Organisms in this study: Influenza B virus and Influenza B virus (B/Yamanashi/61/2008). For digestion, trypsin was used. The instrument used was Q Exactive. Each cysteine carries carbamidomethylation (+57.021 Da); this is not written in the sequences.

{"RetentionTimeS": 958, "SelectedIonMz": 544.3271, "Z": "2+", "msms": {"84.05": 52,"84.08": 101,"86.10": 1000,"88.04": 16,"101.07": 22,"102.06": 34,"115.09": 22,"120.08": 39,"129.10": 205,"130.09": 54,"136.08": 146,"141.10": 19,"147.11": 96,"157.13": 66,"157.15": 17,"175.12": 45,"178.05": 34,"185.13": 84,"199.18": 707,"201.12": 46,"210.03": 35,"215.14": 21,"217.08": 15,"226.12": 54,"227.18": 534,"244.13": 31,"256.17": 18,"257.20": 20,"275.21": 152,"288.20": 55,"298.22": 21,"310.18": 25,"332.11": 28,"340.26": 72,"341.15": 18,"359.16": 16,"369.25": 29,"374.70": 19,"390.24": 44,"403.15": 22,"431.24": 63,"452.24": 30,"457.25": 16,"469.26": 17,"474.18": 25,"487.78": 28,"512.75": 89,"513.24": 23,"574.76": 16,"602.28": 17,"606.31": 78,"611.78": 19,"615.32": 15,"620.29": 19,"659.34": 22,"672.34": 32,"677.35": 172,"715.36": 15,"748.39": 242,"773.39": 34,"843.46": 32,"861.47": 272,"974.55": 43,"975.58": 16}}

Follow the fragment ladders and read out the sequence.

Precursor at m/z 544.3271 and 2+, hence neutral mass 1086.640 Da.

Reading from the C-terminal end, the y series starts at water plus a proton (19.018):
y1 147.11: +128.09 = K
y2 275.21: +128.10 = K
y3 390.24: +115.03 = D
y5 606.31: +216.07 = perhaps D + T, or E + S (order unknown)
y6 677.35: +71.04 = A
y7 748.39: +71.04 = A
y8 861.47: +113.08 = L/I
y9 974.55: +113.08 = L/I
Gap from the last y ion to MH+: 113.10 = L/I

b fragments, read from the N-terminus, starting with one proton (1.007):
b2 227.18: +226.17 = perhaps L/I + L/I
b3 340.26: +113.08 = L/I

Combined: LLLAA<216.07>DKK. These steps give only the mass of each gap. L stands for leucine or isoleucine, which have the same mass.

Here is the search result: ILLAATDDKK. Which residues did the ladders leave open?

Gap 216.07 -> TD (216.075)
Peptide mass: 1086.628 Da (calculated).

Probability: 0.99
Fragment ions: K-NH3 immonium (84.08), L/I immonium (86.10), D immonium (88.04), y1-H2O (129.10), y1-NH3 (130.09), y1 (147.11), int LA-CO (157.13), int LA (185.13), a2 (199.18), int TD (217.08), b2 (227.18), int DK (244.13), int LAA (256.17), y2-H2O (257.20), y2 (275.21), int LLA (298.22), int TDD (332.11), b3 (340.26), int DDK (359.16), int LLAA (369.25), y7++ (374.70), y3 (390.24), int ATDD (403.15), y8++ (431.24), y9++ (487.78), y5 (606.31), y6-H2O (659.34), y6 (677.35), y7 (748.39), y8-H2O (843.46), y8 (861.47), y9 (974.55)